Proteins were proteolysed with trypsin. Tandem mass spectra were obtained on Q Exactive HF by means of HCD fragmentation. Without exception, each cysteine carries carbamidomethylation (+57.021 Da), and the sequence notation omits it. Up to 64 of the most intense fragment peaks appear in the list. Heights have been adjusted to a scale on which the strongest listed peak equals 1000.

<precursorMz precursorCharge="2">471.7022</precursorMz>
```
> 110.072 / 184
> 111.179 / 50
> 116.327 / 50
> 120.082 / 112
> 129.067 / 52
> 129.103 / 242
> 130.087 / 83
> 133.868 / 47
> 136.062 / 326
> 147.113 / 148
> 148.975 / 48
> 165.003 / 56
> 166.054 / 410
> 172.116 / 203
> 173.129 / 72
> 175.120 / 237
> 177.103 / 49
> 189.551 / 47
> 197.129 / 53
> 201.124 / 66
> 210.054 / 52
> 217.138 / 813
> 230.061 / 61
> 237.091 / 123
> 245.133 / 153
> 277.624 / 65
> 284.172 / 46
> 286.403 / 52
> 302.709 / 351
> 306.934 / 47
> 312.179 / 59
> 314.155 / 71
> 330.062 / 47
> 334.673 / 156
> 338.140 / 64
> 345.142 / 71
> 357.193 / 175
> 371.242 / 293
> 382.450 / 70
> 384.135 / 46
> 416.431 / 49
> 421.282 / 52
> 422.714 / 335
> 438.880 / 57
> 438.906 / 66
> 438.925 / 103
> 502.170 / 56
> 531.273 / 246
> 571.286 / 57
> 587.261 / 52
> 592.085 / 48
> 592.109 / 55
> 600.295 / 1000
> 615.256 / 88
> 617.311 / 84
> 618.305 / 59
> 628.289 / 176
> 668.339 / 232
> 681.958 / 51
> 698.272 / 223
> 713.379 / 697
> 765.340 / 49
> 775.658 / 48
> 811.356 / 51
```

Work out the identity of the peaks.
  175.120 y1 +R
  371.242 y3 +PV
  531.273 y4 +C
  698.272 y5 +S(ph)
  811.356 y6 +L
  245.133 b2 +ML
  600.295 y5-98
  713.379 y6-98
  357.193 y6-98(2+)
  314.155 b3-98
  217.138 a2
  384.135 a3
  422.714 prec-98(2+)
  197.129 PV internal

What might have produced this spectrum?
1. MLS(ph)CPVR	confident, 99%